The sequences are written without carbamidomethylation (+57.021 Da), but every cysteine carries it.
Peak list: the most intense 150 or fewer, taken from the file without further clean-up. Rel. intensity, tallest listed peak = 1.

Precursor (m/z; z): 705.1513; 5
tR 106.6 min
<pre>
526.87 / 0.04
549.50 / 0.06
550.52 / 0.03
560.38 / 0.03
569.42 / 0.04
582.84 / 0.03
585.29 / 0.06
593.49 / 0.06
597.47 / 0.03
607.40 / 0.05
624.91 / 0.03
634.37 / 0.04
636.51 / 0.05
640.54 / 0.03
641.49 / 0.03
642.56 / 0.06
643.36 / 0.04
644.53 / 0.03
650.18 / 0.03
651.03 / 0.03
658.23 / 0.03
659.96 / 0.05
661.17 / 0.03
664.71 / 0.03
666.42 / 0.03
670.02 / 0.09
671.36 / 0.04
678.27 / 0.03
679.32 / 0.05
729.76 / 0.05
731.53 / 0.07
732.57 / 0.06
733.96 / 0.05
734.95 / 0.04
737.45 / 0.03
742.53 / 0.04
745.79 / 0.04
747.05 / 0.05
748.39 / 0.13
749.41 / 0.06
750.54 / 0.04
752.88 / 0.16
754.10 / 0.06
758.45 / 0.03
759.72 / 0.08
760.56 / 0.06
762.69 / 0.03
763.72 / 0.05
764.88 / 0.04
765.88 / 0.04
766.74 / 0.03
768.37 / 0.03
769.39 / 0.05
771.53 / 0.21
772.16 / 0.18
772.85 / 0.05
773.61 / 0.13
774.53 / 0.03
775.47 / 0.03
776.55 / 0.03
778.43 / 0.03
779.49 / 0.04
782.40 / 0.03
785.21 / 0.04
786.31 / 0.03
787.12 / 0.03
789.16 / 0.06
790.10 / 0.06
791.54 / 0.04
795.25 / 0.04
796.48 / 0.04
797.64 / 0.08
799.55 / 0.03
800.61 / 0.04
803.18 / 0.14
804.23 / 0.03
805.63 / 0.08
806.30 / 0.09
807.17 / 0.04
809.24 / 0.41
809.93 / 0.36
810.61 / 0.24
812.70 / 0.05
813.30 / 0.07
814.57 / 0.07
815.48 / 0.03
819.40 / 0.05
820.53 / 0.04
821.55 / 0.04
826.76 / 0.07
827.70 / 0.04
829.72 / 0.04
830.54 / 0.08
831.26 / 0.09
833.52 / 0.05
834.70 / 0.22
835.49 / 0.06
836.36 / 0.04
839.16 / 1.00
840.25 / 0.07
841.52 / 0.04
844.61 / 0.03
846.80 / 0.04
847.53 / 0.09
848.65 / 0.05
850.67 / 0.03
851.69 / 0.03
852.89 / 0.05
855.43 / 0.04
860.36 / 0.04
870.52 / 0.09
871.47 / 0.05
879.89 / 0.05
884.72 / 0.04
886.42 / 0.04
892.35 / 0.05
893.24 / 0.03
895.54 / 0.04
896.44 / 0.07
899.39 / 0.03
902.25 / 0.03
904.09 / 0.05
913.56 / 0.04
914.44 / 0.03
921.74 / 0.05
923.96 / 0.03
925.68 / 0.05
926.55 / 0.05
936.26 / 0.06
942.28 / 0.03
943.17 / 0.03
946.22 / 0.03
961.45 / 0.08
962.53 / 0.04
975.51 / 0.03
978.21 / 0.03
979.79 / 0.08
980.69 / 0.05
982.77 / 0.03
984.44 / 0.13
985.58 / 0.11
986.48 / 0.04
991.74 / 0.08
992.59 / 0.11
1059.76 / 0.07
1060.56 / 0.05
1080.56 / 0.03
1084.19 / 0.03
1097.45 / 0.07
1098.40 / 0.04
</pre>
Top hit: GIDFK[+8.0142]EDGNILGHK[+8.0142]LEYNYNSHNVYIMADK[+8.0142]
Confidence: 99%
Formula: C138[13C]18H233N35[15N]6O49S | Precursor mass error: +1.5 ppm | Backbone bonds with an ion: 5 of 29 | From protein: Green fluorescent protein (GFP, P42212) | Position in protein: 127-156 | Precursor neutral mass: 3520.720 Da
Peak labels:
- 748.39: y6
- 847.53: y7
- 991.74: y16++
- 870.52: b8
- 984.44: b9
- 830.54: y7-NH3
- 749.41: y6 M+1
- 848.65: y7 M+1
- 871.47: b8 M+1

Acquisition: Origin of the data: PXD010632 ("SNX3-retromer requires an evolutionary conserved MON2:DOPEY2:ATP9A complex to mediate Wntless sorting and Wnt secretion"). Sampled organism(s): Homo sapiens. Conditions of this sample: strain: RPE-1; material: cell lysate; extract: GFP nanotrap immunoprecipitation; silac channels: GFP (light), GFP-SNX3 (medium), GFP-SNX12 (heavy). Digestion was done with trypsin. Acquisition: CID on LTQ Orbitrap Velos. Low-resolution MS/MS; allow 0.5 m/z on fragment masses.